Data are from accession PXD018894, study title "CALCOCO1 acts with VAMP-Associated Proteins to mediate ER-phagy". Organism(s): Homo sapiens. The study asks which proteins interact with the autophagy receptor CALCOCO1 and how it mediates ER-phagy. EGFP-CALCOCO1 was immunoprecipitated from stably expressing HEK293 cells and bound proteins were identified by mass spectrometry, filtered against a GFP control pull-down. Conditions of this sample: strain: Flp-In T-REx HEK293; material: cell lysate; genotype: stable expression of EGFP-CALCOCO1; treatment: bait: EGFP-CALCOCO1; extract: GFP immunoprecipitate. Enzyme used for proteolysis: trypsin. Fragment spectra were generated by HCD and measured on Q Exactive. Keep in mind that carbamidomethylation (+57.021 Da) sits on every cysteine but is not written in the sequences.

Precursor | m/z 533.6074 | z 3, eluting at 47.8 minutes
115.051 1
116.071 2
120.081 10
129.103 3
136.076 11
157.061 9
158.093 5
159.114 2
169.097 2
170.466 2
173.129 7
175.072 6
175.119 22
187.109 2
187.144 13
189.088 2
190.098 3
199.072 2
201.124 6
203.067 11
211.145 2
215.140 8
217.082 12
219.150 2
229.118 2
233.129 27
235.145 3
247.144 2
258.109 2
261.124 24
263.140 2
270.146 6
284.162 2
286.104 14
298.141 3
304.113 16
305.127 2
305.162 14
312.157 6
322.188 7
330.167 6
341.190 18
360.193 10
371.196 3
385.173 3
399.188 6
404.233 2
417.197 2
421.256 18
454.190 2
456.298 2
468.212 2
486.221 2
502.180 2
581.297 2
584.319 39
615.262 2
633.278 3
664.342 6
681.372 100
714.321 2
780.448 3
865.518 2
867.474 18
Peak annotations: 175.12 -> y1, 322.19 -> y2, 421.26 -> y3, 584.32 -> y4, 681.37 -> y5, 341.19 -> y5(2+), 780.45 -> y6, 867.47 -> y7, 203.07 -> b2, 304.11 -> b3, 417.20 -> b4, 633.28 -> b6, 158.09 -> y1-NH3, 305.16 -> y2-NH3, 404.23 -> y3-NH3, 664.34 -> y5-NH3, 286.10 -> b3-H2O, 399.19 -> b4-H2O, 615.26 -> b6-H2O, 175.07 -> a2, 159.11 -> internal VS-CO, 169.10 -> internal VS-H2O, 173.13 -> internal TV-CO, 187.11 -> internal VS, 187.14 -> internal TI-CO, 189.09 -> internal DT-CO, 199.07 -> internal DT-H2O, 201.12 -> internal TV, 215.14 -> internal TI, 217.08 -> internal DT, 219.15 -> internal VF-CO, 229.12 -> internal ID, 233.13 -> internal PY-CO, 235.15 -> internal YV-CO, 247.14 -> internal VF, 261.12 -> internal PY, 263.14 -> internal YV, 284.16 -> internal SVP, 312.16 -> internal DTI-H2O, 330.17 -> internal DTI, 360.19 -> internal VPY, 120.08 -> F immonium, 136.08 -> Y immonium
Assignment: SDTIDTVSVPYVFR
Probability correct: 0.99
Intensity explained: 89%
Backbone bonds with an ion: 11 of 13
From protein: DNA-directed RNA polymerase I subunit RPA2 (POLR1B, Q9H9Y6)
Position in protein: 1104-1117
Neutral mass: 1597.800 Da
Order taken from the database: S1-D2, D5-T6